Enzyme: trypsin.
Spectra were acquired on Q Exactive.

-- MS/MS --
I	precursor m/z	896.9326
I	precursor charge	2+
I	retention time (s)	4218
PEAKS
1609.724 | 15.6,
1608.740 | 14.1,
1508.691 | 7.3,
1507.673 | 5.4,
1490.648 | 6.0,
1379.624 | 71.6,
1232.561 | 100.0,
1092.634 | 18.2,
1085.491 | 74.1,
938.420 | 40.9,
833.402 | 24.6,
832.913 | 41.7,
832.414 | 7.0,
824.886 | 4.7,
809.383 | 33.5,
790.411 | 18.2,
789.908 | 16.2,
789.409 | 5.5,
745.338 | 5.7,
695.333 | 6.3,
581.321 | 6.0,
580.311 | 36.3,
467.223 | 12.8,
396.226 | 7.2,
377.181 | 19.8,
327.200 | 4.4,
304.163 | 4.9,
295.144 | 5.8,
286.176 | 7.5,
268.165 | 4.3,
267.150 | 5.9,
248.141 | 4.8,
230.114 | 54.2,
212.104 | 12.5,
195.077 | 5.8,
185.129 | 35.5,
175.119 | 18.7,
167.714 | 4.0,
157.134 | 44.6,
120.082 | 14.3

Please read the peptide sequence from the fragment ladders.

The 2+ precursor at m/z 896.9326 corresponds to a neutral mass of 1791.851 Da.

y ladder from the C-terminus, baseline water + proton = 19.018:
y1 175.119: +156.101 = R
y2 304.163: +129.044 = E
y3 467.223: +163.060 = Y
y4 580.311: +113.088 = L/I
y5 695.333: +115.022 = D
y6 809.383: +114.050 = N
y7 938.420: +129.037 = E
y8 1085.491: +147.071 = F
y9 1232.561: +147.070 = F
y10 1379.624: +147.063 = F
y11 1507.673: +128.049 = Q
y12 1608.740: +101.067 = T
From the last y ion up to MH+: 184.12 = a gap (could be A + L/I, in either order)

Reading the b ions from the N-terminus, with a proton (1.007) as the start:
b2 185.129: +184.122 = a gap (could be A + L/I, in either order)
b3 286.176: +101.047 = T

Combined: {184.122}TQFFFENDLYER. These steps give only the mass of each gap. L is written for L/I.

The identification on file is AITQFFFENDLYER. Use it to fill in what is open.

The gap of 184.122 is AI, calculated 184.121.
The peptide's calculated mass is 1791.847 Da.

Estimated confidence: secure
Ions assigned: 175.119 = y1+, 304.163 = y2+, 467.223 = y3+, 580.311 = y4+, 695.333 = y5+, 809.383 = y6+, 938.420 = y7+, 1085.491 = y8+, 1232.561 = y9+, 1379.624 = y10+, 1507.673 = y11+, 1608.740 = y12+, 185.129 = b2+, 286.176 = b3+, 1490.648 = y11-NH3+, 745.338 = y11-H2O++, 268.165 = b3-H2O+, 396.226 = b4-H2O+, 157.134 = a2+, 212.104 = int TQ-H2O, 230.114 = int TQ, 267.150 = int FF-CO, 295.144 = int FF, 377.181 = int TQF, 120.082 = imm(F)